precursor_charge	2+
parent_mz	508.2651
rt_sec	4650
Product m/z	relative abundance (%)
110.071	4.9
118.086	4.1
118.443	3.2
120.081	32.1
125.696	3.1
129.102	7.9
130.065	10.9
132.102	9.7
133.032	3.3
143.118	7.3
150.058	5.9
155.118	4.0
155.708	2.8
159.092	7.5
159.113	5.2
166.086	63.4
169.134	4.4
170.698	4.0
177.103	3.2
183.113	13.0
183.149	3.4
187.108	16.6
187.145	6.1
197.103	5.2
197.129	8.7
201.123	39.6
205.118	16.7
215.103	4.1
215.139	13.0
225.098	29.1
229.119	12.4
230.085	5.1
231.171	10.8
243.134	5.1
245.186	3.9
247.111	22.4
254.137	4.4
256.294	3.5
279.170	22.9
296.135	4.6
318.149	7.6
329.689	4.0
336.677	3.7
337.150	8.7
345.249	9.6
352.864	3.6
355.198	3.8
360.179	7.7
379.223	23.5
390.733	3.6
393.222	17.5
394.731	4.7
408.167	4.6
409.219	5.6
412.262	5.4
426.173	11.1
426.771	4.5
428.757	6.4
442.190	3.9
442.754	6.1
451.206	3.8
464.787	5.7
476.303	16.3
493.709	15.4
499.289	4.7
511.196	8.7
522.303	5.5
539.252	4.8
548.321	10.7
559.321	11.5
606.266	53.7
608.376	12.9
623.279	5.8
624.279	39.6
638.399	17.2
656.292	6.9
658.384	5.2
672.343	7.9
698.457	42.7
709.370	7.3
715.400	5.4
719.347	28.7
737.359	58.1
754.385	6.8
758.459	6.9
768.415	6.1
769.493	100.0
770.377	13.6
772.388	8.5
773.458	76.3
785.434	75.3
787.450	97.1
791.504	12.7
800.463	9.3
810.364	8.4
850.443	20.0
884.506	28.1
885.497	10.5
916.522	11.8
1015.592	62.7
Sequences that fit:
1. SHSNPTILF: confident
Formula: C46H70N12O14 | Theoretical neutral mass: 1014.5134 Da | Error: +2.2 ppm | Cleavages seen: 5 of 8 | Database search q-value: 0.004 | Protein: THO complex subunit 2 (THOC2, Q8NI27) | Protein positions: 572-580 | Order not shown by the fragments: S1-H2, S3-N4, P5-T6
Assignments: 166.09: y1 +F, 279.17: y2 +L, 225.10: b2 +SH, 426.17: b4 +SN, 624.28: b6 +PT, 737.36: b7 +I, 850.44: b8 +L, 408.17: b4-H2O, 606.27: b6-H2O, 719.35: b7-H2O, 360.18: b7-H2O^2, 197.10: a2, 110.07: imm(H), 120.08: imm(F)

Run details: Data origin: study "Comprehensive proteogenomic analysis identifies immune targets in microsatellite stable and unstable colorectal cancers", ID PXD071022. The sample was obtained from Homo sapiens. Experimental condition: material: primary tumor tissue (colon); clinical group: colorectal adenocarcinoma; extract: HLA class I peptides (W6/32 immunoprecipitation). Which protease was used? None; the peptides were measured undigested. Data were collected on Orbitrap Ascend.